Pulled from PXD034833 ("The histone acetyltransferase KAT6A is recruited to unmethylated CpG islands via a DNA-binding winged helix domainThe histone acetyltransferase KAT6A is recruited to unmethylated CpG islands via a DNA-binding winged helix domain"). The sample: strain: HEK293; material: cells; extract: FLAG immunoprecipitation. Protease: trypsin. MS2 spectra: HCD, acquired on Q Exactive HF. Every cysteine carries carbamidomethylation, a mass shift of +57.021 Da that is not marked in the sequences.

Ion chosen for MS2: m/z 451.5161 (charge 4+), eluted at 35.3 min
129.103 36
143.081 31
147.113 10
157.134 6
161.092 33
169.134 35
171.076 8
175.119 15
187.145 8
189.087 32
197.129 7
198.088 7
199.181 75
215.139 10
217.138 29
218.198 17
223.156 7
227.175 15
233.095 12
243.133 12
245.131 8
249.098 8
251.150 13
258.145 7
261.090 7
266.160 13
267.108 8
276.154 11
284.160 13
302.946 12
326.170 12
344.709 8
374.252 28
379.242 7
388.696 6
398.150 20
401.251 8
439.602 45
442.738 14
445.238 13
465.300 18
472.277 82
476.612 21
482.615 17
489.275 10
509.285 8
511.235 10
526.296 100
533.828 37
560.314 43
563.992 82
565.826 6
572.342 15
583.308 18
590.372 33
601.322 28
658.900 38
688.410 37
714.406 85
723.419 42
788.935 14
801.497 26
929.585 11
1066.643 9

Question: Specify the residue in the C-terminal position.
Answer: It is arginine (R).

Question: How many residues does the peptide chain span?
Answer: Residue count: 15.

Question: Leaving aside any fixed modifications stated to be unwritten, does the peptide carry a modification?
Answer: Nope.

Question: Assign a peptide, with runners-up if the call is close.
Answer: ILMEHIHKLKADKAR (99%)

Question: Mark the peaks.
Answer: y1 (175.119), y3 (374.252), y4 (489.275), y5 (560.314), y6 (688.410), y6++ (344.709), y7 (801.497), y7++ (401.251), y8 (929.585), y8++ (465.300), y9 (1066.643), y9++ (533.828), y10++ (590.372), y11++ (658.900), y11+++ (439.602), y12++ (723.419), y12+++ (482.615), y13++ (788.935), y13+++ (526.296), y14+++ (563.992), b2 (227.175), y12-H2O++ (714.406), a2 (199.181), int. LM-CO (217.138), int. HI-CO (223.156), int. ME-CO (233.095), int. LM (245.131), int. EH-H2O (249.098), int. HI (251.150), int. ME (261.090), int. HK (266.160), int. EH (267.108), int. IHK (379.242), int. MEH (398.150), int. LMEH (511.235)

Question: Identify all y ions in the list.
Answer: y1, y3, y4, y5, y6, y7, y8, y9, y10, y11, y12, y13 and y14.